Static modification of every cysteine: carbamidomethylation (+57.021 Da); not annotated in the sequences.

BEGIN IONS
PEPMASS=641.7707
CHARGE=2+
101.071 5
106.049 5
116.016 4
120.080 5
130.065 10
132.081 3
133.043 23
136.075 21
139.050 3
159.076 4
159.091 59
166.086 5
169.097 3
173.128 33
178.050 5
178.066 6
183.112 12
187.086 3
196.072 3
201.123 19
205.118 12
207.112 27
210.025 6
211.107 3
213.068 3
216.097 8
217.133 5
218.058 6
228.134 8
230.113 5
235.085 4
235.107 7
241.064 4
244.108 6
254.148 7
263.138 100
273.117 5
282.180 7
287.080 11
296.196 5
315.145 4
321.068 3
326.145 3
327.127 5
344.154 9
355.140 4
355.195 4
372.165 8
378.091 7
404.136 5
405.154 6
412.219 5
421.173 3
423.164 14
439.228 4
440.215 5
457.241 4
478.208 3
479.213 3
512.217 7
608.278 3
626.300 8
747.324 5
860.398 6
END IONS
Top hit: LNTGAWGCCPF
ID confidence: confident, 99%
Alternative assignments: n/a
Modified residues: only the fixed ones | Elemental formula: C56H79N15O16S2 | Precursor mass error: -0.2 ppm | Explained intensity: 45% | Bond coverage: 5 of 10 | Protein's organism: Mus musculus | Measured neutral mass: 1281.527 Da
Assigned peaks: imm. F = 120.080, imm. C(cam) = 133.043, imm. W = 159.091, y1+ = 166.086, b2-NH3+ = 211.107, b2+ = 228.134, internal TGA = 230.113, y2+ = 263.138, internal NTG = 273.117, internal GAW = 315.145, internal NTGA = 344.154, internal GAWG = 372.165, internal GCC = 378.091, internal WGC = 404.136, y3+ = 423.164, b5-H2O+ = 439.228, b5-NH3+ = 440.215, b5+ = 457.241

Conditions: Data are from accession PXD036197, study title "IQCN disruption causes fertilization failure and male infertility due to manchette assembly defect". Sample: Mus musculus. Proteolysis: trypsin. The mass spectrometer used for acquisition was Q Exactive HF. The peak lists were processed by MaxQuant, which moves fragments of known charge to their 1+ m/z.